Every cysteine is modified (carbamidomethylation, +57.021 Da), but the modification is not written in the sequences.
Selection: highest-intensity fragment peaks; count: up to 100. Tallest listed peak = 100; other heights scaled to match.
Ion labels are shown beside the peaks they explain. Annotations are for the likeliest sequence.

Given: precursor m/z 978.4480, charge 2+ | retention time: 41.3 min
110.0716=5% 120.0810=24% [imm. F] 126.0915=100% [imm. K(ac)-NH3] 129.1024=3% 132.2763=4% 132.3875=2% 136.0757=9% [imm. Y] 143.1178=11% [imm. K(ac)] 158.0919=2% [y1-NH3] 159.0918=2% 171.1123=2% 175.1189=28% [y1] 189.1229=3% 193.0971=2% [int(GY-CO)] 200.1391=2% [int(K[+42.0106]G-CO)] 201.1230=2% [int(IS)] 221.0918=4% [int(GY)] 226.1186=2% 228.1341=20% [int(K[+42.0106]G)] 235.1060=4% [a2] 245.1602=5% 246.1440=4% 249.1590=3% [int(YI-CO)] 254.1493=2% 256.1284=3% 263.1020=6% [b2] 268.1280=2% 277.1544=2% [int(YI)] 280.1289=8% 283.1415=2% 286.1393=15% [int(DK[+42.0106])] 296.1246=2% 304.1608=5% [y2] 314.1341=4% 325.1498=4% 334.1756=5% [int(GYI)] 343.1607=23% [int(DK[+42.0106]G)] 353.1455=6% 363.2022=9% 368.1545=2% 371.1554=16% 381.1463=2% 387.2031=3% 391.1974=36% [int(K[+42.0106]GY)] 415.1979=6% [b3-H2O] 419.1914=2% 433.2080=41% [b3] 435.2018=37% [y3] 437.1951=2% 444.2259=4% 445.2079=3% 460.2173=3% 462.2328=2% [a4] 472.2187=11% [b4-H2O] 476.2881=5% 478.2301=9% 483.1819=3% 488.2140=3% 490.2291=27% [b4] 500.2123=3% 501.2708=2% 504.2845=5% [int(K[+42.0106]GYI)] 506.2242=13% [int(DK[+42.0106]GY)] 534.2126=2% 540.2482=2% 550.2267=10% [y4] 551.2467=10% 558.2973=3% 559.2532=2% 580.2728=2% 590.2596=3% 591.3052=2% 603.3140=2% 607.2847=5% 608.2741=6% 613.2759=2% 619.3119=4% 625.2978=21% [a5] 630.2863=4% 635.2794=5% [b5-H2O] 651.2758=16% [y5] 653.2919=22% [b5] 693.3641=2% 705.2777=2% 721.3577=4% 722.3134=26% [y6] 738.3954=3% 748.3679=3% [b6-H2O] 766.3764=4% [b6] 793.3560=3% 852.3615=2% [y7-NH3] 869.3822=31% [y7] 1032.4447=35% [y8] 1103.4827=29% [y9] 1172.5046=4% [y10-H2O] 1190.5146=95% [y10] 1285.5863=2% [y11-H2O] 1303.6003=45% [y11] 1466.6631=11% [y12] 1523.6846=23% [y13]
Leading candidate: FDK[+42.0106]GYISAYFATDMER
ID confidence: firm, 99%
Formula: C89H126N20O28S | Mass error: +2.2 ppm | Explained intensity: 81% | Backbone bonds with an ion: 14 of 15 | Species: Streptomyces coelicolor | Order taken from the database: F1-D2

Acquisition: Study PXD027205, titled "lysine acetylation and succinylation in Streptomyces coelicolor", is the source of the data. This sample is of Streptomyces coelicolor origin. Mycelium from TSB with 50 mM glucose was lysed in urea buffer with deacetylase inhibitors, TCA-precipitated and trypsin-digested. Acetyl- or succinyl-lysine peptides were enriched with antibody beads and run by nanoLC-MS/MS, data-dependent top 20, on a Q Exactive Orbitrap. Digest: trypsin. Recorded with HCD fragmentation (instrument: Q Exactive HF-X).